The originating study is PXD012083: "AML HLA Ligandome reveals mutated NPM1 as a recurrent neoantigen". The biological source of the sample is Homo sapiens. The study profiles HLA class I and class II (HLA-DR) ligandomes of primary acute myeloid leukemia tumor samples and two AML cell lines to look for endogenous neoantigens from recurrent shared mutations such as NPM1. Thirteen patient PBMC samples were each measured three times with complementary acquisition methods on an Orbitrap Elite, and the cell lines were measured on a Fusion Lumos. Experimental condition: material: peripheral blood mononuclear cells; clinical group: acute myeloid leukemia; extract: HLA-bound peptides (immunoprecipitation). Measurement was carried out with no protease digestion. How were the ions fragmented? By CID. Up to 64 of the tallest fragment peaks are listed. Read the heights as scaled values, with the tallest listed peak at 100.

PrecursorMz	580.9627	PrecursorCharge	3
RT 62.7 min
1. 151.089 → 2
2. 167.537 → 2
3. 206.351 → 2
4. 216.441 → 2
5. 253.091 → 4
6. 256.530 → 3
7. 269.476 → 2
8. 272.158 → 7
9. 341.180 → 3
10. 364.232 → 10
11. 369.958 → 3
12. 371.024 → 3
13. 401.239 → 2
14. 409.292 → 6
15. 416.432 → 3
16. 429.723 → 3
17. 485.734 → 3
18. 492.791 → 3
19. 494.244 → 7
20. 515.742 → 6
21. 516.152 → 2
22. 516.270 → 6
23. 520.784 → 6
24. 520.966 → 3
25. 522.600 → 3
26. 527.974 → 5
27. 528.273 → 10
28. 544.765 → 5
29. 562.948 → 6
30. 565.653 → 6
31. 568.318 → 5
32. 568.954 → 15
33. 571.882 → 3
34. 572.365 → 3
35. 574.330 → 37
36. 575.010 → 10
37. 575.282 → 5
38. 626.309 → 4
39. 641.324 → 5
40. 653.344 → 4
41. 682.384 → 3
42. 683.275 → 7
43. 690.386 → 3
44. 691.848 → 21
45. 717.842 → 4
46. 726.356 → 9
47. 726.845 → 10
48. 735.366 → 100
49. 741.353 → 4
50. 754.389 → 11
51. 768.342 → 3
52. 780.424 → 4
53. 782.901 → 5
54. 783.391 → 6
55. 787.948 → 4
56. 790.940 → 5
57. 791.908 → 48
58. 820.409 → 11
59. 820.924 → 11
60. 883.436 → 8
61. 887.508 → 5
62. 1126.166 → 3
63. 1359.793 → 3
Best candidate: TGLSTRNQETYETLK (firm)
Elemental formula: C73H121N21O28; Theoretical neutral mass: 1739.8690 Da; Precursor error: -1.6 ppm; Bonds covered: 10 of 14; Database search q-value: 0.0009; Protein: High affinity immunoglobulin epsilon receptor subunit gamma (FCER1G, P30273); Location: 66-80; Precursor neutral mass: 1739.866 Da
Identified fragments:
| m/z | ion |
|---|---|
| 653.34 | y5 |
| 754.39 | y6 +T |
| 883.44 | y7 +E |
| 641.32 | y10^2 +RNQ |
| 691.85 | y11^2 +T |
| 735.37 | y12^2 +S |
| 791.91 | y13^2 +L |
| 528.27 | y13^3 |
| 820.41 | y14^2 +G |
| 272.16 | b3 +TGL |
| 429.72 | b8^2 |
| 494.24 | b9^2 +E |
| 544.77 | b10^2 +T |
| 626.31 | b11^2 +Y |
| 741.35 | b13^2 +ET |
| 726.36 | y12-H2O^2 |
| 726.85 | y12-NH3^2 |
| 782.90 | y13-H2O^2 |
| 783.39 | y13-NH3^2 |
| 341.18 | b4-H2O |
| 485.73 | b9-NH3^2 |
| 575.28 | precursor-NH3^3 |